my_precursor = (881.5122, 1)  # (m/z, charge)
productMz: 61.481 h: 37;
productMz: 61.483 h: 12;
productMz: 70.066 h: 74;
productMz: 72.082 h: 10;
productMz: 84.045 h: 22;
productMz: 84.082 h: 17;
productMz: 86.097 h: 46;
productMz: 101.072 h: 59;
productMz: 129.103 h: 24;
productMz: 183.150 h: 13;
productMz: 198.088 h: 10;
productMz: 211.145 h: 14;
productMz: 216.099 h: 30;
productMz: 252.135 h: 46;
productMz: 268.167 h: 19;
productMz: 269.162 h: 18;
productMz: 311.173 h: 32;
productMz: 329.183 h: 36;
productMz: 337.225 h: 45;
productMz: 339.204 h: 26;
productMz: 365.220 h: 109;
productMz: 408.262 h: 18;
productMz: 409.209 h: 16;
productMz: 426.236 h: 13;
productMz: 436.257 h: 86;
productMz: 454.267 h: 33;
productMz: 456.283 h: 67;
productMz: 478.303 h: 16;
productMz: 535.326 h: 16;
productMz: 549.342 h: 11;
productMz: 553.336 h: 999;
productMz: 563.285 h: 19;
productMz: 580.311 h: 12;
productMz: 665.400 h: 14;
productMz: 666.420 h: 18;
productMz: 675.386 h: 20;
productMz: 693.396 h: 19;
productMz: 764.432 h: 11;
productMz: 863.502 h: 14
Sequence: QSLPPGLAV (almost certain, 99%)
Chemical formula: C40H68N10O12
Theoretical neutral mass: 880.5018 Da
Mass error: +3.5 ppm
Bond coverage: 6 of 8
Measured neutral mass: 880.505 Da
Order not fixed by the main ion series: Q1-S2, P5-G6
Annotated peaks: y6 (553.336), int LPPG (365.220), int PPGLA (436.257), immonium P (70.066), y5 (456.283), a1 (101.072), immonium L/I (86.097), int PPG (252.135), b3 (329.183), b2 (216.099), int PGLA (339.204), immonium Q-NH3 (84.045), b7-H2O (675.386), b6-NH3 (563.285), int PGL (268.167), b7 (693.396), y7 (666.420), b4-NH3 (409.209), prec-H2O (863.502), int LP (211.145), a7 (665.400), b4 (426.236), int LP-CO (183.150), b6 (580.311), b8 (764.432), immonium V (72.082)

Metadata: The specimen is from Homo sapiens. Sample conditions: strain: HAP1; material: cultured cells; extract: HLA class I immunopeptides (W6/32 immunoprecipitation). Which protease was used? None; the peptides were measured undigested. Spectra from Q Exactive HF, fragmentation method HCD.